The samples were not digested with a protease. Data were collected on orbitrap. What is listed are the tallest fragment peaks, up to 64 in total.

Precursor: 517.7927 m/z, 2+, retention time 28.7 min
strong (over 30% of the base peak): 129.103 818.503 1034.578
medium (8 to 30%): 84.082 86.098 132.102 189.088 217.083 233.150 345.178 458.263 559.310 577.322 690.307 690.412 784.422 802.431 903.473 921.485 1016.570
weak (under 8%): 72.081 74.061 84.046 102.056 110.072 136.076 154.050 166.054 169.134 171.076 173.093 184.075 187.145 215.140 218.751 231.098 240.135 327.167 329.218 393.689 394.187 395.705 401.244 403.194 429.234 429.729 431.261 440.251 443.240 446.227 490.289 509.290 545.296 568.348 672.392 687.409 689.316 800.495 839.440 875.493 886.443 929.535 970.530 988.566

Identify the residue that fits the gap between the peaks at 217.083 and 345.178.
The separation is 128.095, consistent with lysine (K) at residue mass 128.095.

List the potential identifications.
SEKISKETI
ID confidence: almost certain

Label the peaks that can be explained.
y1: 132.10
y2: 233.15
y4: 490.29
y5: 577.32
y6: 690.41
y7: 818.50
b2: 217.08
b3: 345.18
b4: 458.26
b5: 545.30
b7: 802.43
b8: 903.47
y2-H2O: 215.14
y5-H2O: 559.31
y6-H2O: 672.39
y7-H2O: 800.50
y7-NH3²⁺: 401.24
y8-H2O: 929.54
b3-H2O: 327.17
b4-H2O: 440.25
b7-H2O: 784.42
b8-H2O²⁺: 443.24
a2: 189.09
a8: 875.49
precursor: 1034.58
int. ET: 231.10
int. KIS: 329.22
int. SKET: 446.23
imm T: 74.06
imm E-H2O: 84.05
imm K-NH3: 84.08
imm L/I: 86.10
imm E: 102.06

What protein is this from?
Transcription initiation factor TFIID subunit 3 (TAF3, Q5VWG9), residues 349 to 357.